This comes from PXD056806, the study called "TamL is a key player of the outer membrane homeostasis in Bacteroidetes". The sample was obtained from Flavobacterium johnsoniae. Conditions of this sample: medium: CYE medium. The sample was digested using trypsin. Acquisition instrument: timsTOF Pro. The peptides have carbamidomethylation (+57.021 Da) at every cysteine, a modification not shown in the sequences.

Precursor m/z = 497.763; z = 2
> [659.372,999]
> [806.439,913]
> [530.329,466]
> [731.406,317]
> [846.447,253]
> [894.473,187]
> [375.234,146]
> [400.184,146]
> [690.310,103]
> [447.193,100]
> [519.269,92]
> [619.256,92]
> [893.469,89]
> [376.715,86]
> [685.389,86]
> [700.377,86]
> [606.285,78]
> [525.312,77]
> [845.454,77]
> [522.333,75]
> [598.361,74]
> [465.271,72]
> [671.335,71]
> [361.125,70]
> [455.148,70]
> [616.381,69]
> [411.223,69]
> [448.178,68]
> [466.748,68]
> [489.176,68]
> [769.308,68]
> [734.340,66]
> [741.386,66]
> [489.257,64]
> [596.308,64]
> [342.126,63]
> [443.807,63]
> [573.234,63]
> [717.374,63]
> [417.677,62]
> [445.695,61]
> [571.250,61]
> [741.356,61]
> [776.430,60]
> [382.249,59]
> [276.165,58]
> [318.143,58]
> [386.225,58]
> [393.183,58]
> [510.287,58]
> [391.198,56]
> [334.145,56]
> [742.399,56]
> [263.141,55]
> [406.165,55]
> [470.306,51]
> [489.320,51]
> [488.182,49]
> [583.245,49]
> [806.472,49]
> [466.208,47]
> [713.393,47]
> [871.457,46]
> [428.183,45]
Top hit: TSFEGNVIK
Estimated confidence: firm, 98%
Modified residues: none
Calculated mass: 993.5131 Da
Protein: 3-phosphoshikimate 1-carboxyvinyltransferase (aroA, A0A1M5T8M1)
Location: 192-200
Measured neutral mass: 993.511 Da
Order not fixed by the main ion series: G5-K9
Annotation: b3-H2O (318.143), internal EGNV (400.184), b4-H2O (447.193), parent-NH3 2+ (489.257), y5 (530.329), y6 (659.372), y7 (806.439), y8 (893.469)